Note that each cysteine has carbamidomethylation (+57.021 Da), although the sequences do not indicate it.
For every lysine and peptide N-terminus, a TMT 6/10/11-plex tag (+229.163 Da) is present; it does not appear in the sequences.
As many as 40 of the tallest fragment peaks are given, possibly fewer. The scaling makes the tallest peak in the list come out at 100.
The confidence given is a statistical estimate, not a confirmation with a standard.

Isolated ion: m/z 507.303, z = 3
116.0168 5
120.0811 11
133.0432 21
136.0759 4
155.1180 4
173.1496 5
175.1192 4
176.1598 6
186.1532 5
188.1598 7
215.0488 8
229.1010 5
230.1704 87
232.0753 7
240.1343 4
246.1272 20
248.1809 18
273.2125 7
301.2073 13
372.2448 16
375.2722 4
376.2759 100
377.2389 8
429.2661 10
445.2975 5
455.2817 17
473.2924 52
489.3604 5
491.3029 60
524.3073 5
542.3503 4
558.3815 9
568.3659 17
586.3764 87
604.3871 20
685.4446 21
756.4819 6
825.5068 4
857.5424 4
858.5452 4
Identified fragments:
C(cam) immonium: 133.0432
cleaved tag: 230.1704
AC internal: 232.0753
a1: 273.2125
b1: 301.2073
b2: 372.2448
y1: 376.2759
a3: 445.2975
b3-H2O: 455.2817
b3: 473.2924
y2: 491.3029
y7(2+): 524.3073
a4: 558.3815
b4-H2O: 568.3659
b4: 586.3764
y3: 604.3871
b5: 685.4446
b6: 756.4819
Call: AATLVACLDK
Assignment confidence: 99%
Next best: nothing close
Modifications: only the fixed ones
Matched intensity: 79%
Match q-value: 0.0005
Source protein: ATP synthase O subunit mitochondrial (EMIHUDRAFT_456269, R1D9U1)
Protein positions: 84-93
Species: Emiliania huxleyi
Precursor neutral mass: 1518.887 Da
Residues the ladder does not order: none

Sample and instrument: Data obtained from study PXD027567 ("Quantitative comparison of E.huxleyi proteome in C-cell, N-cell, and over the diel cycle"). The sample is from Emiliania huxleyi. The protease used was trypsin. Run on Q Exactive HF, fragmented with HCD.